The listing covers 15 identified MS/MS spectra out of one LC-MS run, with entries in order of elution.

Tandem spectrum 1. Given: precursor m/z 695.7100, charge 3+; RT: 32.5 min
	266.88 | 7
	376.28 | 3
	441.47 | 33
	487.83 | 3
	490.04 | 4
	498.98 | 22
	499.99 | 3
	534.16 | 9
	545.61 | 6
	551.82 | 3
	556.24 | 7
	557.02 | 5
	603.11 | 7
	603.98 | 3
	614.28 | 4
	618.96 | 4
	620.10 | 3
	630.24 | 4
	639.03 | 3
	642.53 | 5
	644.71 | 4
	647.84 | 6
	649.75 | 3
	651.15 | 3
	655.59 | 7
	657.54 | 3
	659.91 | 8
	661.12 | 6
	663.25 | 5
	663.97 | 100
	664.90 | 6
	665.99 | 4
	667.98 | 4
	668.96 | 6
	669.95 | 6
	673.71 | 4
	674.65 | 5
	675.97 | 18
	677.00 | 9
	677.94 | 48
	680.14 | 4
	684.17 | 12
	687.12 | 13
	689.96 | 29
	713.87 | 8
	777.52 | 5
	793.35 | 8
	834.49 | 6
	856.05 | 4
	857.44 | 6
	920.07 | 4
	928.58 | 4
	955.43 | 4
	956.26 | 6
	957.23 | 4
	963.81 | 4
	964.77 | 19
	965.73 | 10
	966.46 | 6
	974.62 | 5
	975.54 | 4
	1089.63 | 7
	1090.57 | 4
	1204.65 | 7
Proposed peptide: (tmt)-SQGK(tmt)DDDSFDRK(tmt)
Est. probability: 98%
Lower-ranked matches: -
Formula: C80[13C]12H148N21[15N]3O30; Protein: Melanophilin (MLPH, Q9BV36); Position in protein: 557-568
Peak assignments: 441.47 [y5^2]; 689.96 [prec-18^3]; 498.98 [y6^2]; 1204.65 [b7]; 556.24 [y7^2]; 1089.63 [b6]; 974.62 [b5]; 1090.57 [b6 iso1]; 975.54 [b5 iso1]; 376.28 [y1]

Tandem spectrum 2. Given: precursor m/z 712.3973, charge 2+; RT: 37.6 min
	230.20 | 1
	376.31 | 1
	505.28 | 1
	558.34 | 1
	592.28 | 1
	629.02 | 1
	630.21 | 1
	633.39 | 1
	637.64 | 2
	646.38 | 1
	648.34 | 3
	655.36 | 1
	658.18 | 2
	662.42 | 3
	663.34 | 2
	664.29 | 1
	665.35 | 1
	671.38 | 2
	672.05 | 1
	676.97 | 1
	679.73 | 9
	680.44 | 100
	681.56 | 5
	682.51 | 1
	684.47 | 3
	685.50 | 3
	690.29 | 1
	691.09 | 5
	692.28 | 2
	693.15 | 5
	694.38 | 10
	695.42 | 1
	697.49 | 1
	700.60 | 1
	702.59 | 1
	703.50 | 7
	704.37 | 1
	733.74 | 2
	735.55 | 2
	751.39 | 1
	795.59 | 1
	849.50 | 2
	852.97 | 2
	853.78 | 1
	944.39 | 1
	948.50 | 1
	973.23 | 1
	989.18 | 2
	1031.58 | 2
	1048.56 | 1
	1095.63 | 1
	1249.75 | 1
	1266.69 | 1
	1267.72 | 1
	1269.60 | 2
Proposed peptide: (tmt)-VM(ox)VEQSEK(tmt)
Est. probability: 90%
Lower-ranked matches: -
Formula: C55[13C]8H108N12[15N]2O20S; Protein: F-box DNA helicase 1 (FBH1, Q8NFZ0); Position in protein: 588-595
Peak assignments: none made

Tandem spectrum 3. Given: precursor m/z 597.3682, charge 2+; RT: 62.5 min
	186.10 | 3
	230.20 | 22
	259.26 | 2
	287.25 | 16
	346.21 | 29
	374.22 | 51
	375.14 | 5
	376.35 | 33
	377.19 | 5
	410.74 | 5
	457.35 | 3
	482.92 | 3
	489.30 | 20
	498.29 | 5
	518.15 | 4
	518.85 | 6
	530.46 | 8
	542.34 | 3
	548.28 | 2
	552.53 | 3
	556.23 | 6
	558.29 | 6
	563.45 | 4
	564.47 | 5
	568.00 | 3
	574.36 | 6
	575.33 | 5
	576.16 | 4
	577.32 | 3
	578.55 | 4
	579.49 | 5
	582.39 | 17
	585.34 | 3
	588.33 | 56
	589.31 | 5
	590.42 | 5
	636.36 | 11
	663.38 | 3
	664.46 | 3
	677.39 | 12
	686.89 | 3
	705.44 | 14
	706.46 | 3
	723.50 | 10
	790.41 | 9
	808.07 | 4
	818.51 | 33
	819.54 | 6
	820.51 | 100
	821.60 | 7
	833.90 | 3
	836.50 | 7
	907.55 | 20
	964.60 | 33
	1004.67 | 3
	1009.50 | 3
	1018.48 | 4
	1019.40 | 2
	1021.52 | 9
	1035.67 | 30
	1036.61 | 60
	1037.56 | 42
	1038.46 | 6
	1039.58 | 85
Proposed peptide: (tmt)-GSPSFLK(tmt)
Est. probability: 99%
Lower-ranked matches: -
Formula: C50[13C]8H94N10[15N]2O14; Protein: Protein FAM83B (FAM83B, Q5T0W9); Position in protein: 763-769
Peak assignments: 820.51 [y5]; 588.33 [prec-18^2]; 374.22 [b2]; 818.51 [b6]; 376.35 [y1]; 346.21 [a2]; 489.30 [y2]; 907.55 [y6]; 287.25 [b1]; 705.44 [b5]; 677.39 [a5]; 636.36 [y3]; 723.50 [y4]; 790.41 [a6]; 821.60 [y5 iso1]; 819.54 [b6 iso1]; 558.29 [b4]; 375.14 [b2 iso1]; 377.19 [y1 iso1]; 410.74 [y5^2]; 259.26 [a1]

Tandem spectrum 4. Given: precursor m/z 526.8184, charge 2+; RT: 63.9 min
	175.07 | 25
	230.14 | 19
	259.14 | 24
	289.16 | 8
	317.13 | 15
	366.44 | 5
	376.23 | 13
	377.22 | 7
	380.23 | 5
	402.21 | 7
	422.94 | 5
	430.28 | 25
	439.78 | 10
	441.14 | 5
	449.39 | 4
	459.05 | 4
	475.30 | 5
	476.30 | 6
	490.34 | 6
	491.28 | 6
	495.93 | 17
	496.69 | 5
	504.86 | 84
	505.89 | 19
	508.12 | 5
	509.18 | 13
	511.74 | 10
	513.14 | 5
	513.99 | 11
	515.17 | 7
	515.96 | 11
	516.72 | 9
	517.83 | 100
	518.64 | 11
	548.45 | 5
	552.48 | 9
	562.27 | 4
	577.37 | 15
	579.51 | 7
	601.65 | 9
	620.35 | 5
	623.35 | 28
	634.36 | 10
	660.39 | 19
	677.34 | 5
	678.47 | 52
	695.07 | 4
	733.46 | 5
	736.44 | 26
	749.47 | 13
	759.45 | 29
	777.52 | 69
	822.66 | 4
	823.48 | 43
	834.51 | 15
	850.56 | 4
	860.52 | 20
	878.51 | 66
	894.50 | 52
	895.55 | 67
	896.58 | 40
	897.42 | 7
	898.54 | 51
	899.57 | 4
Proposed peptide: (tmt)-SIFTVTR
Est. probability: 99%
Lower-ranked matches: -
Formula: C45[13C]4H82N11[15N]O13; Protein: Histone acetyltransferase KAT2A (KAT2A, Q92830); Position in protein: 324-330
Peak assignments: 517.83 [prec-18^2]; 777.52 [b5]; 878.51 [b6]; 678.47 [b4]; 759.45 [b5-18]; 623.35 [y5]; 736.44 [y6]; 175.07 [y1]; 430.28 [b2]; 259.14 [y2-17]; 860.52 [b6-18]; 660.39 [b4-18]; 317.13 [b1]; 577.37 [b3]; 749.47 [a5]; 289.16 [a1]; 402.21 [a2]; 476.30 [y4]; 850.56 [a6]

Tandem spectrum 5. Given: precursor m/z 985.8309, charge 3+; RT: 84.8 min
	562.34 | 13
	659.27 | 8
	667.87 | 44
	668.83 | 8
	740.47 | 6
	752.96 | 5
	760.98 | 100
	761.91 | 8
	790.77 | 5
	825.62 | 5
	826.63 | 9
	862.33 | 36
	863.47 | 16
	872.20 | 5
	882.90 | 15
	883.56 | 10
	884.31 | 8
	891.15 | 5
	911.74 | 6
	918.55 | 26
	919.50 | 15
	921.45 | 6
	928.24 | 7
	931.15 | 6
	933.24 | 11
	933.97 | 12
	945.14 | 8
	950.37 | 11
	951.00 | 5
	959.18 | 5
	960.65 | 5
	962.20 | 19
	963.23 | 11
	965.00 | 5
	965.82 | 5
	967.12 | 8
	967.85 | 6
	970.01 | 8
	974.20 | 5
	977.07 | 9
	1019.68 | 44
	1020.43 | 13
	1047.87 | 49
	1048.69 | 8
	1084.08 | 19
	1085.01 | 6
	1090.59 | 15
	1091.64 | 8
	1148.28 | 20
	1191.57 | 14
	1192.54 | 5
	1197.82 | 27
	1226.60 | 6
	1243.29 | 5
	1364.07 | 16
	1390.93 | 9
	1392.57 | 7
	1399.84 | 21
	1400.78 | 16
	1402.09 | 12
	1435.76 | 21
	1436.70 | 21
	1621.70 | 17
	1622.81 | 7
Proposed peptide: (tmt)-C(cam)QTQDK(tmt)DADMLTGDEQVWK(tmt)
Est. probability: 99%
Lower-ranked matches: -
Formula: C117[13C]12H206N29[15N]3O42S2; Protein: Histone-lysine N-methyltransferase SMYD3 (SMYD3, Q9H7B4); Position in protein: 266-284
Peak assignments: 760.98 [b9^2]; 1047.87 [y14^2]; 1019.68 [b14^2]; 667.87 [b7^2]; 862.33 [b5]; 1197.82 [b17^2]; 918.55 [y5]; 1436.70 [y10 iso1]; 1435.76 [y10]; 1148.28 [b16^2]; 1084.08 [b15^2]; 962.20 [b13^2]; 1621.70 [y12]; 863.47 [b5 iso1]; 919.50 [y5 iso1]; 882.90 [b11^2]; 1090.59 [y7]; 1191.57 [y8]; 562.34 [y2]; 826.63 [b10^2]; 1091.64 [y7 iso1]; 1622.81 [y12 iso1]; 1192.54 [y8 iso1]

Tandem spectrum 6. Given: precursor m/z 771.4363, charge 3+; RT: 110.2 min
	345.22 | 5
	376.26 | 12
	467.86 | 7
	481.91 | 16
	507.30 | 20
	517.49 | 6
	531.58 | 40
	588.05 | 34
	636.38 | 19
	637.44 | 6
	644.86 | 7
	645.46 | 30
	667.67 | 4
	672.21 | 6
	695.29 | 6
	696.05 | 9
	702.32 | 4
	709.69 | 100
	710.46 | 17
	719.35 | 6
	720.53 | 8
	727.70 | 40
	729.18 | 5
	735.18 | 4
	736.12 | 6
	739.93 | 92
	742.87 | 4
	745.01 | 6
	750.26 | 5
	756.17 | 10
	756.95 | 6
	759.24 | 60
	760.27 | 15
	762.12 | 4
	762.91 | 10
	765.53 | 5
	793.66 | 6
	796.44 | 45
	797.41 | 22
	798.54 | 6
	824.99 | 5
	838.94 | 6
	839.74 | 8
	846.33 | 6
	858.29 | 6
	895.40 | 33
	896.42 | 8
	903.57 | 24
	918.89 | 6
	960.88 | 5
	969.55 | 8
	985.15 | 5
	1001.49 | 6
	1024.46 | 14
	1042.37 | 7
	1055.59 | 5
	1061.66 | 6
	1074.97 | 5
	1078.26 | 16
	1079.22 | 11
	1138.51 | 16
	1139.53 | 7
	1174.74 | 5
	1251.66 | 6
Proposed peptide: (tmt)-DK(tmt)LFVINEVC(cam)EMK(tmt)
Est. probability: 99%
Lower-ranked matches: -
Formula: C95[13C]12H177N20[15N]3O28S2; Protein: Ribosome biogenesis protein BRX1 homolog (BRIX1, Q8TDN6); Position in protein: 98-110
Peak assignments: 709.69 [b8^2]; 759.24 [b9^2]; 796.44 [y4]; 531.58 [b5^2]; 588.05 [b6^2]; 895.40 [y5]; 903.57 [b11^2]; 797.41 [y4 iso1]; 507.30 [y2]; 636.38 [y3]; 481.91 [b4^2]; 1138.51 [y7]; 1024.46 [y6]; 376.26 [y1]; 896.42 [y5 iso1]; 1139.53 [y7 iso1]; 644.86 [b7^2]; 1251.66 [y8]; 1061.66 [b5]; 838.94 [b10^2]; 637.44 [y3 iso1]; 1174.74 [b6]; 345.22 [b1]; 702.32 [b2]

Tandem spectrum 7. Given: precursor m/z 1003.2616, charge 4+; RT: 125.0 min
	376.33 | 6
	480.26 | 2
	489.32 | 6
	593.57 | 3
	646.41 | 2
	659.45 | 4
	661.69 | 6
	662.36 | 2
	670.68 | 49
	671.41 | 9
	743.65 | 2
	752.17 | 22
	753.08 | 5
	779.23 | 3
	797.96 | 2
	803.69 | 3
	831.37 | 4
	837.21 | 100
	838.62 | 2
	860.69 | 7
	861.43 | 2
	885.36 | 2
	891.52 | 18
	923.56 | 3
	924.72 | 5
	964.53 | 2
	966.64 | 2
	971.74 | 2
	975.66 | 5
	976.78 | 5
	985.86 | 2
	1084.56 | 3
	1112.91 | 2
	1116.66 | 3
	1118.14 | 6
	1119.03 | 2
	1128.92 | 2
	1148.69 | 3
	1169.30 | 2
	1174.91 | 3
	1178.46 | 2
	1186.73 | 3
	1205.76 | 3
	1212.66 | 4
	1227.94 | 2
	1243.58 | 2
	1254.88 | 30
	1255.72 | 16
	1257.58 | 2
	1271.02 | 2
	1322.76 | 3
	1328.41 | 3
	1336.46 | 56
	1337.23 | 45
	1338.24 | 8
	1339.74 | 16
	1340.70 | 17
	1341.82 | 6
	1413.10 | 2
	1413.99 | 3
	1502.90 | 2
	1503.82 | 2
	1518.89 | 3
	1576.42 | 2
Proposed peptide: (tmt)-YVGFDSWDK(tmt)YQM(ox)GDQNVYPGPIDNSGLLK(tmt)
Est. probability: 90%
Lower-ranked matches: -
Formula: C174[13C]12H276N39[15N]3O54S; Protein: Ubiquitin carboxyl-terminal hydrolase 15 (USP15, Q9Y4E8); Position in protein: 44-72
Peak assignments: 1336.46 [b18^2]; 670.68 [y11^2]; 1254.88 [b17^2]; 752.17 [y12^2]; 1339.74 [y11]; 489.32 [y2]; 376.33 [y1]; 975.66 [y7]; 924.72 [b11^2]; 659.45 [y4]; 1084.56 [b7]; 593.57 [y9^2]; 1322.76 [y11-17]; 1502.90 [y12]; 1503.82 [y12 iso1]

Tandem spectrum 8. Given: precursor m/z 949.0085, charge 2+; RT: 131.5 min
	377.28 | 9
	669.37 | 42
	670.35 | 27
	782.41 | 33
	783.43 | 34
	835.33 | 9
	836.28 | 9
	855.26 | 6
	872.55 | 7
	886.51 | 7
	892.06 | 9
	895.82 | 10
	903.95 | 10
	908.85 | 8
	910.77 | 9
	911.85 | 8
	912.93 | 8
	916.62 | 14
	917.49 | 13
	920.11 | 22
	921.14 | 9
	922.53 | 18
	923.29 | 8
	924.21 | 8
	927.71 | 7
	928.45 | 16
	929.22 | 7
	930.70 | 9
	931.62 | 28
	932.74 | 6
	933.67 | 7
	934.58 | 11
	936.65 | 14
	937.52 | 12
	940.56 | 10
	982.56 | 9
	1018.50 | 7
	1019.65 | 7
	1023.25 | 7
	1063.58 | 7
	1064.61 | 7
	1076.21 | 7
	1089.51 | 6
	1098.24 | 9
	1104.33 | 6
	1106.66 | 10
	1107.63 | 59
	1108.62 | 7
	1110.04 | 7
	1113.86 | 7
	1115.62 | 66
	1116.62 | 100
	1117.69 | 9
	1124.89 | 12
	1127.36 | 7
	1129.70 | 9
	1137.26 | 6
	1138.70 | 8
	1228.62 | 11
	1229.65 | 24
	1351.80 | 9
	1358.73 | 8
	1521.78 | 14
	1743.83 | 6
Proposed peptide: (tmt)-FYELPALSAEIVC(cam)R
Est. probability: 90%
Lower-ranked matches: -
Formula: C84[13C]4H138N19[15N]O24S; Protein: E3 ubiquitin-protein ligase RNF213 (RNF213, Q63HN8); Position in protein: 864-877
Peak assignments: 1115.62 [y10]; 669.37 [b3]; 782.41 [b4]; 922.53 [a6]; 1228.62 [y11]; 377.28 [b1]; 1063.58 [b7]; 1018.50 [y9]

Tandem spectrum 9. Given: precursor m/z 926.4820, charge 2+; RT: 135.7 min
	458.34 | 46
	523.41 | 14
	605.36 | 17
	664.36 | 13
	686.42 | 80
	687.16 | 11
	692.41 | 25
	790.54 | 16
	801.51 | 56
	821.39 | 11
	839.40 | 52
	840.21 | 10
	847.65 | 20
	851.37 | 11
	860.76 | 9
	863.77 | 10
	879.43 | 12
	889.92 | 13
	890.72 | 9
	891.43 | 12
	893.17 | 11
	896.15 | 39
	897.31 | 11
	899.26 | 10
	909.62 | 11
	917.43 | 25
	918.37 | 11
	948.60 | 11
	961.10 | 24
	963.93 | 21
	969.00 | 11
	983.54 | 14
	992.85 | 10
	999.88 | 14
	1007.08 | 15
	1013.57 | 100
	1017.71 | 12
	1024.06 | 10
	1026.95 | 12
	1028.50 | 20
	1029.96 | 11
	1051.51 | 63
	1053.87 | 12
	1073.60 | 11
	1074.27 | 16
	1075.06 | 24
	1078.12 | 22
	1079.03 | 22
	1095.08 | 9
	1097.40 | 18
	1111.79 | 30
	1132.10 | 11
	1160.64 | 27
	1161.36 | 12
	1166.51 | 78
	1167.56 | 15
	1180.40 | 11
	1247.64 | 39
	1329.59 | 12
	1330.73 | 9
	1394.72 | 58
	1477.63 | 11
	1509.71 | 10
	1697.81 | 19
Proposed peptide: (tmt)-LDFSFPDDYFK(tmt)
Est. probability: 99%
Lower-ranked matches: -
Formula: C84[13C]8H128N14[15N]2O24; Protein: Triple functional domain protein (TRIO, O75962); Position in protein: 3007-3017
Peak assignments: 1013.57 [y6]; 686.42 [y3]; 1166.51 [b8]; 1051.51 [b7]; 1394.72 [y9]; 801.51 [y4]; 839.40 [b5]; 458.34 [b2]; 1247.64 [y8]; 1160.64 [y7]; 917.43 [prec-18^2]; 692.41 [b4]; 605.36 [b3]; 1167.56 [b8 iso1]; 523.41 [y2]; 664.36 [a4]; 1329.59 [b9]; 821.39 [b5-18]; 840.21 [b5 iso1]; 1509.71 [y10]; 1330.73 [b9 iso1]

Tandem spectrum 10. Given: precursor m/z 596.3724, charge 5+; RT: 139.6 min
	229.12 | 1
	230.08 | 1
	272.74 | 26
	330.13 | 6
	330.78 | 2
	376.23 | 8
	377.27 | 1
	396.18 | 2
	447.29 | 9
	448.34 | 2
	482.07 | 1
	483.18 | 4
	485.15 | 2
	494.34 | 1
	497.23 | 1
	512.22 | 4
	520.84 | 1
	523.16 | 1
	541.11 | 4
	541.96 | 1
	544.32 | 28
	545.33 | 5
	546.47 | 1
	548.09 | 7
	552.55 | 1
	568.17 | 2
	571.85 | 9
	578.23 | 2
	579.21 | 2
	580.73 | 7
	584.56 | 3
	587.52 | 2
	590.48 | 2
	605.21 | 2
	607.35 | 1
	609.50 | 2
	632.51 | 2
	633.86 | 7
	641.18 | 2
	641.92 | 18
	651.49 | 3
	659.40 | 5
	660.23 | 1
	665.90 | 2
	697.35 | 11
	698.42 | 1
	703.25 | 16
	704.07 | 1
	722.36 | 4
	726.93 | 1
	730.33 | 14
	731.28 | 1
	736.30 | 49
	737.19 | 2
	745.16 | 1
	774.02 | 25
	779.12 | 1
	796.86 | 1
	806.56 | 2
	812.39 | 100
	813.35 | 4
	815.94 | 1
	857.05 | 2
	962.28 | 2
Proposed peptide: (tmt)-IAAVHNVPLSVLIRPLPSVLDPAK(tmt)
Est. probability: 99%
Lower-ranked matches: -
Formula: C133[13C]8H239N33[15N]2O34; Protein: Sulfiredoxin-1 (SRXN1, Q9BYN0); Position in protein: 38-61
Peak assignments: 812.39 [b21^3]; 736.30 [b19^3]; 544.32 [y3]; 272.74 [y3^2]; 774.02 [b20^3]; 641.92 [b16^3]; 703.25 [b18^3]; 571.85 [b14^3]; 447.29 [y2]; 376.23 [y1]; 330.13 [y4^2]; 659.40 [y4]; 545.33 [y3 iso1]; 722.36 [b12^2]; 665.90 [b11^2]; 448.34 [y2 iso1]; 660.23 [y4 iso1]; 377.27 [y1 iso1]

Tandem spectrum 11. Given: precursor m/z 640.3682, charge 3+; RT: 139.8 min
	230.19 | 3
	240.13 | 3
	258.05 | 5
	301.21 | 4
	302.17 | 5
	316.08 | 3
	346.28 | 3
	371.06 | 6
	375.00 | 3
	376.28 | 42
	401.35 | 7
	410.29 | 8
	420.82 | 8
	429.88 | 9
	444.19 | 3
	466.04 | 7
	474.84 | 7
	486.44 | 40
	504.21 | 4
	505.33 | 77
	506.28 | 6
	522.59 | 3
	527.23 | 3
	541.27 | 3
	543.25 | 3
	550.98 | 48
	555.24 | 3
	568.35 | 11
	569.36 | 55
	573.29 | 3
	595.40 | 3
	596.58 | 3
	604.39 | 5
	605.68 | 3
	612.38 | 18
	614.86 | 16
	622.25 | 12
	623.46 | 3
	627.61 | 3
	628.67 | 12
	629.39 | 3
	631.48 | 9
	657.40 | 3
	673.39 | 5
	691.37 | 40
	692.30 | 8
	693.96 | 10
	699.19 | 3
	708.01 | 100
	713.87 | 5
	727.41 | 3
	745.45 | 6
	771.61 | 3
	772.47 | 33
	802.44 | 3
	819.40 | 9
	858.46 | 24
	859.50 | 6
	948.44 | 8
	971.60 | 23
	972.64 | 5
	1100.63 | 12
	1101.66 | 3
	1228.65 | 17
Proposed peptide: (tmt)-AELTTLLEQWEK(tmt)
Est. probability: 99%
Lower-ranked matches: -
Formula: C82[13C]8H145N17[15N]2O26; Protein: DDB1- and CUL4-associated factor 1 (DCAF1, Q9Y4B6); Position in protein: 12-23
Peak assignments: 708.01 [b10^2]; 505.33 [y2]; 550.98 [b8^2]; 376.28 [y1]; 486.44 [b7^2]; 691.37 [y3]; 772.47 [b11^2]; 858.46 [b6]; 971.60 [b7]; 1228.65 [b9]; 614.86 [b9^2]; 1100.63 [b8]; 819.40 [y4]; 429.88 [b6^2]; 420.82 [b6-18^2]; 692.30 [y3 iso1]; 948.44 [y5]; 410.29 [y4^2]; 474.84 [y5^2]; 506.28 [y2 iso1]; 859.50 [b6 iso1]; 673.39 [y3-18]; 972.64 [b7 iso1]; 301.21 [b1]; 802.44 [y4-17]; 1101.66 [b8 iso1]; 727.41 [b5-18]; 346.28 [y3^2]; 543.25 [b3]

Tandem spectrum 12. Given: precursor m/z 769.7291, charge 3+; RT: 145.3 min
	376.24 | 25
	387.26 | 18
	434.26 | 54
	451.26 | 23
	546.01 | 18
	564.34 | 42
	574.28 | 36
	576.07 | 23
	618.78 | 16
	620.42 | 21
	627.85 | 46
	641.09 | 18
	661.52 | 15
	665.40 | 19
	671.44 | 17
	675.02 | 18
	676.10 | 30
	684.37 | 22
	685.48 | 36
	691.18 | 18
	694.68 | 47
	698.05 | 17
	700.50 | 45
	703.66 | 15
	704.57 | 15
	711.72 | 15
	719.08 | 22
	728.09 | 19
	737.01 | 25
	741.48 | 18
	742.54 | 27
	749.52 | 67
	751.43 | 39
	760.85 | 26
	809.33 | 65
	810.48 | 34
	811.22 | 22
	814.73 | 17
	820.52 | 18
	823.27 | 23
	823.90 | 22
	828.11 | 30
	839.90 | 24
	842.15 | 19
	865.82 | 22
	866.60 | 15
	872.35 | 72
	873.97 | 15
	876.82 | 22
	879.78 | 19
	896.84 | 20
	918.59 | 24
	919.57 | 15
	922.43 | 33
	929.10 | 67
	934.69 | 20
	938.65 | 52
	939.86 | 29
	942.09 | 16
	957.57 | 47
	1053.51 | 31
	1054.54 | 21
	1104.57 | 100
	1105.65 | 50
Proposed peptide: (tmt)-VNMPPAVDPAEFFVLM(ox)ER
Est. probability: 99%
Lower-ranked matches: -
Formula: C102[13C]4H164N23[15N]O29S2; Protein: Small ribosomal subunit protein mS26 (MRPS26, Q9BYN8); Position in protein: 42-59
Peak assignments: 872.35 [b14^2]; 749.52 [b12^2]; 929.10 [b15^2]; 938.65 [b7]; 957.57 [y7]; 627.85 [y10^2]; 564.34 [y4]; 751.43 [b5-17]; 574.28 [b3]; 685.48 [y11^2]; 810.48 [y6]; 1053.51 [b8]; 676.10 [b11^2]; 576.07 [b9^2]; 823.27 [b13^2]; 451.26 [y3]; 1054.54 [b8 iso1]; 671.44 [b4]

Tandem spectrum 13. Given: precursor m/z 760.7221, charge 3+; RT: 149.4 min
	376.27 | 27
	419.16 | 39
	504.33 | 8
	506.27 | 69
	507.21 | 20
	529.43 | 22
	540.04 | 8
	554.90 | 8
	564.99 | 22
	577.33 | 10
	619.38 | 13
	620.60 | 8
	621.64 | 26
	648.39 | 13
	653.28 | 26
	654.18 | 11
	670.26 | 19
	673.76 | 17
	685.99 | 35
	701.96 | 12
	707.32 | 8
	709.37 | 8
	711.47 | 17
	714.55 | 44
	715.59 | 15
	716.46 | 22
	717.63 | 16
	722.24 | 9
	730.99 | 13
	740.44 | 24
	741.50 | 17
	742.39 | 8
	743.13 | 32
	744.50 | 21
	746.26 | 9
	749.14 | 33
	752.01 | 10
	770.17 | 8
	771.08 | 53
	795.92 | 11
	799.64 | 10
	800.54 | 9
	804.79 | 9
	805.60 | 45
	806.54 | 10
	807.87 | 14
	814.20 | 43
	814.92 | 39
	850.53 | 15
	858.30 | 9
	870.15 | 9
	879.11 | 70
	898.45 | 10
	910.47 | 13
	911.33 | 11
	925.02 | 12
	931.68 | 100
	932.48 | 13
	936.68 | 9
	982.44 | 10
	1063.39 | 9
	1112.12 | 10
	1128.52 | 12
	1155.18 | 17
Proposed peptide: (tmt)-QPEDTWAALEGLSFSPFR
Est. probability: 90%
Lower-ranked matches: -
Formula: C102[13C]4H155N24[15N]O31; Protein: E3 ubiquitin-protein ligase RNF213 (RNF213, Q63HN8); Position in protein: 714-731
Peak assignments: 931.68 [b15^2]; 879.11 [b14-18^2]; 506.27 [y4]; 771.08 [b12^2]; 805.60 [b13-18^2]; 714.55 [b11^2]; 814.20 [b13^2]; 419.16 [y3]; 685.99 [b10^2]; 621.64 [b9^2]; 653.28 [y5]; 740.44 [y6]; 507.21 [y4 iso1]; 910.47 [y8]; 1128.52 [b8]; 654.18 [y5 iso1]

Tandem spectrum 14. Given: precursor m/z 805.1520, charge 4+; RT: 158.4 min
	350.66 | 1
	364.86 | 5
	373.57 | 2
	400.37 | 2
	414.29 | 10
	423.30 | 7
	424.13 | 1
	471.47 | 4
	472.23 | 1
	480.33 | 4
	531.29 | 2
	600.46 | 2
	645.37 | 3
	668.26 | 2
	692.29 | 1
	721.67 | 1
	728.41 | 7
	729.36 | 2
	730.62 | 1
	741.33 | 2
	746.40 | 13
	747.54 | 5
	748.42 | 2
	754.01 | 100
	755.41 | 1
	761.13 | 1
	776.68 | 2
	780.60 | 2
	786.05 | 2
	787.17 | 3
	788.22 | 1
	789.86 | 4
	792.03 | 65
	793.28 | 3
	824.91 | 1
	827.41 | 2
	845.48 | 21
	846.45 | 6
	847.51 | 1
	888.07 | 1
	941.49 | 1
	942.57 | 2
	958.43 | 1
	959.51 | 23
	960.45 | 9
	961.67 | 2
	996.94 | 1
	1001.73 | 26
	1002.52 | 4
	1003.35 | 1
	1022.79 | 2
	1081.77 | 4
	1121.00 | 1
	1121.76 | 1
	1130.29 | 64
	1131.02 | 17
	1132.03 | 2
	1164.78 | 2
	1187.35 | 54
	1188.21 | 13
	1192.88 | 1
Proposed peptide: (tmt)-ATENTVNPC(cam)PDDTLISFLPLAHMFER
Est. probability: 90%
Lower-ranked matches: -
Formula: C139[13C]4H222N35[15N]O44S2; Protein: Long-chain-fatty-acid--CoA ligase 1 (ACSL1, P33121); Position in protein: 303-328
Peak assignments: 754.01 [y19^3]; 792.03 [y20^3]; 1130.29 [y19^2]; 1187.35 [y20^2]; 1001.73 [y17^2]; 959.51 [b7]; 845.48 [b6]; 746.40 [b5]; 960.45 [b7 iso1]; 728.41 [b5-18]; 846.45 [b6 iso1]; 747.54 [b5 iso1]; 1081.77 [y18^2]; 645.37 [b4]; 942.57 [b7-17]; 668.26 [y17^3]; 531.29 [b3]

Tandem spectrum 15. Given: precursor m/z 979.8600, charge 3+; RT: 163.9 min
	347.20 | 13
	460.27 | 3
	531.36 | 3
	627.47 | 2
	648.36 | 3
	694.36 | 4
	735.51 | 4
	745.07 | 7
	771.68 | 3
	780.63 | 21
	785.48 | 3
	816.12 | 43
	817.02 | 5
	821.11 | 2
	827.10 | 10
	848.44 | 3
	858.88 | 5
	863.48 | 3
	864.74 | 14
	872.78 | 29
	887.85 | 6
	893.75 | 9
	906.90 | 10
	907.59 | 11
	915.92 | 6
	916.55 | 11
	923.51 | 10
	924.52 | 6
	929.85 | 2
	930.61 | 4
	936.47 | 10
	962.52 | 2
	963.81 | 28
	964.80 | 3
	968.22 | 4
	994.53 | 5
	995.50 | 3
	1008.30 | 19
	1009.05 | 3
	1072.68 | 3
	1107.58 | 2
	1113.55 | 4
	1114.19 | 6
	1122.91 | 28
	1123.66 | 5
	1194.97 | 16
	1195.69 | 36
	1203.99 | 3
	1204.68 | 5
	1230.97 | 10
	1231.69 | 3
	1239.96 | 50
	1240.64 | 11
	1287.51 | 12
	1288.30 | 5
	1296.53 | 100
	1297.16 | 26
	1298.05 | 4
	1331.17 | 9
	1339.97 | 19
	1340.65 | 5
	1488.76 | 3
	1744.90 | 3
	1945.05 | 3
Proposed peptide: (tmt)-VVAQGTGSTTDLEAALSIAQTYALSQL
Est. probability: 90%
Lower-ranked matches: -
Formula: C125[13C]4H214N31[15N]O45; Protein: Alanine--tRNA ligase, mitochondrial (AARS2, Q5JTZ9); Position in protein: 959-985
Peak assignments: 1296.53 [b24^2]; 1239.96 [b23^2]; 816.12 [b15^2]; 872.78 [b16^2]; 1122.91 [b21^2]; 963.81 [b18-18^2]; 780.63 [b14^2]; 1339.97 [b25^2]; 1008.30 [b19^2]; 1194.97 [b22-18^2 or y11]; 347.20 [y3]; 1287.51 [b24-18^2]; 1230.97 [b23-18^2]; 923.51 [y8]; 906.90 [b17-18^2]; 1331.17 [b25-18^2 or b25-17^2]; 745.07 [b13^2]; 924.52 [y8 iso1]; 915.92 [b17^2]; 994.53 [y9]; 694.36 [y6]; 460.27 [y4]; 995.50 [y9 iso1]; 531.36 [y5]; 785.48 [b6]; 1488.76 [b13]; 863.48 [b16-18^2]; 1107.58 [y10]; 627.47 [b4]

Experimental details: The sample was taken from Homo sapiens. Conditions of this sample: fraction: 17. Cleavage enzyme: trypsin. Instrument: Orbitrap Fusion Lumos (fragmentation by CID). The fragment scans are low resolution (about ±0.5 m/z).